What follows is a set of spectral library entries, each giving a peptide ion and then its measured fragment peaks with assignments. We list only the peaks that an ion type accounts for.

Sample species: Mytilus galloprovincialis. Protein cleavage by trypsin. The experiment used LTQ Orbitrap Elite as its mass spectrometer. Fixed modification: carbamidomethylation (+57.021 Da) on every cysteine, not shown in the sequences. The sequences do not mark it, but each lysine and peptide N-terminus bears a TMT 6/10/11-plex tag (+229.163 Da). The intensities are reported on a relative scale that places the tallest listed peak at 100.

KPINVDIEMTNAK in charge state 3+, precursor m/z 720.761
104.053, 1.6 immonium M
183.149, 3.8 PI-CO internal
211.144, 2.6 PI internal
214.118, 2.0 NV internal
230.170, 49.0 cleaved tag
233.095, 2.4 MT internal
325.187, 5.8 PIN internal
329.146, 1.5 NVD internal
358.161, 1.9 DIE internal
376.276, 16.6 y1
429.301, 3.6 y2-H2O
447.313, 13.4 y2
539.282, 5.9 PINVD internal
544.329, 2.6 y3-NH3
559.433, 19.6 a1
561.355, 16.0 y3
587.428, 31.6 b1
662.403, 19.4 y4
684.476, 2.1 b2
769.573, 12.6 a3
793.444, 13.8 y5
797.561, 7.5 b3
883.613, 9.3 a4
904.469, 2.8 y6-H2O
911.606, 26.9 b4
922.485, 9.8 y6
982.684, 8.2 a5
1010.672, 8.0 b5
1035.568, 4.7 y7
1108.676, 2.7 b6-NH3
1125.703, 100.0 b6
1150.589, 3.4 y8
1238.789, 4.6 b7
1367.817, 14.6 b8
1573.838, 1.6 y12
Probability: 0.99